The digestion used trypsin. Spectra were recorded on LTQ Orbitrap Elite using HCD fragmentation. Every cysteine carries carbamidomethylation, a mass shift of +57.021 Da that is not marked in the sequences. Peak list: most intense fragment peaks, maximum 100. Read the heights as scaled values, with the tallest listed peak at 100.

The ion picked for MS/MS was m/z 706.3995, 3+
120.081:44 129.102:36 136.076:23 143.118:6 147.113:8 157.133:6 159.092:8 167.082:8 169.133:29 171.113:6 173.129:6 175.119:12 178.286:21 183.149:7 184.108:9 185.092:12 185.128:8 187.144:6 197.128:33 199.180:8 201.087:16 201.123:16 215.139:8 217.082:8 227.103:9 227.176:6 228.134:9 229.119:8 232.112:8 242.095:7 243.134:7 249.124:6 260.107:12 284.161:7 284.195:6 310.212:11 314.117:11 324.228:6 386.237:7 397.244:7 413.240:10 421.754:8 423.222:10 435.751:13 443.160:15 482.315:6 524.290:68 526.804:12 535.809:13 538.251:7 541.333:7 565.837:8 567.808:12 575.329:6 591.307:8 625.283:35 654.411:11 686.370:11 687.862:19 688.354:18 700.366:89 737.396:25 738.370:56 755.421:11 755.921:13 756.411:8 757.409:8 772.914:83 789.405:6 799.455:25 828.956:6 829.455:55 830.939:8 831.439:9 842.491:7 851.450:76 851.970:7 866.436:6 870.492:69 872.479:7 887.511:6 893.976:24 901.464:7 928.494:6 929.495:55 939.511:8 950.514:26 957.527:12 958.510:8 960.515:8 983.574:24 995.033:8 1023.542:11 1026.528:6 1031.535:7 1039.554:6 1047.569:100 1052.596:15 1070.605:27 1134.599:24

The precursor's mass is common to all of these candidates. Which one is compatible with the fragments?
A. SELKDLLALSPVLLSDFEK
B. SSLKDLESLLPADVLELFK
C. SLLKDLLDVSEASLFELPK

Answer: A (SELKDLLALSPVLLSDFEK). The counts of b and y ions that match are 19 for A, 1 for B and 3 for C.

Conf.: firm, 99%
Peak labels:
| m/z | ion |
|---|---|
| 147.113 | y1 |
| 423.222 | y3 |
| 538.251 | y4 |
| 625.283 | y5 |
| 738.370 | y6 |
| 851.450 | y7 |
| 950.514 | y8 |
| 1047.569 | y9 |
| 524.290 | y9^2 |
| 1134.599 | y10 |
| 567.808 | y10^2 |
| 217.082 | b2 |
| 686.370 | b6 |
| 799.455 | b7 |
| 870.492 | b8 |
| 435.751 | b8^2 |
| 983.574 | b9 |
| 1070.605 | b10 |
| 535.809 | b10^2 |
| 129.102 | y1-H2O |
| 1052.596 | b10-H2O |
| 526.804 | b10-H2O^2 |
| 575.329 | b11-H2O^2 |
| 284.161 | int SPV |
| 310.212 | int PVL |
| 397.244 | int LSPV |
| 413.240 | int DLLA |
| 120.081 | immonium F |